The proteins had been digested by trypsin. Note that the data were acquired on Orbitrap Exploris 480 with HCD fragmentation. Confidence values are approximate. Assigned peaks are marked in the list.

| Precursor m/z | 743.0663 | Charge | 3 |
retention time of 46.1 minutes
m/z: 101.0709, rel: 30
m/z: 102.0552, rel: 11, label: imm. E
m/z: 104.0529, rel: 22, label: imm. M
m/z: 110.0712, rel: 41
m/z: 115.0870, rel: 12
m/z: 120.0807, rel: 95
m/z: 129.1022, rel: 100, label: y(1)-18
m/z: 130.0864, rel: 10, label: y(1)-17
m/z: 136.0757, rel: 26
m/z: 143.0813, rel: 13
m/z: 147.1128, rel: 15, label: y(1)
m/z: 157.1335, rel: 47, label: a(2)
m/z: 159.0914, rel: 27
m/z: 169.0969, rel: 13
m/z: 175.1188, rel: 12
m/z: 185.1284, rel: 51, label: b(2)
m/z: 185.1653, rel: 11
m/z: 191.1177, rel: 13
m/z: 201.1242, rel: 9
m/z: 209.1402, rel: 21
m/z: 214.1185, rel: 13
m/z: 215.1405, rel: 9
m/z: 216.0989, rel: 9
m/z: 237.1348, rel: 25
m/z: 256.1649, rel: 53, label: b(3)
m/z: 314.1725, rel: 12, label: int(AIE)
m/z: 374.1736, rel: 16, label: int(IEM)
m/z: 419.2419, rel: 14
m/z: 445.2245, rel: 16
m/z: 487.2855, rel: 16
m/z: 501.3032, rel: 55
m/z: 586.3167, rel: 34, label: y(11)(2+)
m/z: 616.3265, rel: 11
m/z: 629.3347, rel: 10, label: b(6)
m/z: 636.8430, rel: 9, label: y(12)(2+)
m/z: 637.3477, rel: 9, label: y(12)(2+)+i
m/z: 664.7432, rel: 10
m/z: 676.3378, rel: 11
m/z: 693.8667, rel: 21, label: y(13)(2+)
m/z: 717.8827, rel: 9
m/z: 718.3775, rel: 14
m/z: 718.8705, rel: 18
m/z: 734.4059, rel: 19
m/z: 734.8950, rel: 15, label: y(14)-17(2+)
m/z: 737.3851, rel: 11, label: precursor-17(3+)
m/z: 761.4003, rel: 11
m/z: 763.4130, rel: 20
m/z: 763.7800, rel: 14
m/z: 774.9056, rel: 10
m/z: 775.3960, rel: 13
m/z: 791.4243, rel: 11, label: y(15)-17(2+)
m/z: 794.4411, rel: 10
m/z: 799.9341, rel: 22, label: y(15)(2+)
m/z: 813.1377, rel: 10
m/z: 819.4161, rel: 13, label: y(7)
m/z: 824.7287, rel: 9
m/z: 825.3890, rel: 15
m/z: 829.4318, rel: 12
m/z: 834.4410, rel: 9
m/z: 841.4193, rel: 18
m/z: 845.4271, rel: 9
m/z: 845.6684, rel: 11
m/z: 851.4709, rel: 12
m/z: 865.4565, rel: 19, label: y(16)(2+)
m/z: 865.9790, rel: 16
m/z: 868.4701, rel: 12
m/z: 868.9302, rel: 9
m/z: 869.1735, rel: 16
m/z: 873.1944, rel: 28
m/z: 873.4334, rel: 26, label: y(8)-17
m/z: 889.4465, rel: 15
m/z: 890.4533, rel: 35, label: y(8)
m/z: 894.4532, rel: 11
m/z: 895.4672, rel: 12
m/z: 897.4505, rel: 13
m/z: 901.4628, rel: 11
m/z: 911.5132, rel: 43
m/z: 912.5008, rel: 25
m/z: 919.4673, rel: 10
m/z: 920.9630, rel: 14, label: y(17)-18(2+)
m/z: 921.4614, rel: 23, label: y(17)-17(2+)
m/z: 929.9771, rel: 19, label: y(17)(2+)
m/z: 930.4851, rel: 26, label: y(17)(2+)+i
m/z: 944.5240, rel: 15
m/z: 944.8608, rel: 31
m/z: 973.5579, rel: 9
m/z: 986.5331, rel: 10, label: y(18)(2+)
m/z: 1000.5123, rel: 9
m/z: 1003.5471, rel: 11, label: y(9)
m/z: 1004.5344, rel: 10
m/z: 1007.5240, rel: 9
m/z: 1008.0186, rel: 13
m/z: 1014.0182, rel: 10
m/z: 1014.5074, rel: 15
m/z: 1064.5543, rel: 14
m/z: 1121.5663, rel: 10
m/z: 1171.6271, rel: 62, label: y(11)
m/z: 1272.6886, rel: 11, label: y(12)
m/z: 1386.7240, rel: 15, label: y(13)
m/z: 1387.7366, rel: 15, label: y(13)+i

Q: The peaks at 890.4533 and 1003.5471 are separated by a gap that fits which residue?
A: Difference 113.0938, in line with leucine or isoleucine (L/I) (residue mass 113.0841).

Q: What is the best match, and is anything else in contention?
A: ALAIEMLVNTPAIANCIREGK
Confidence: fairly confident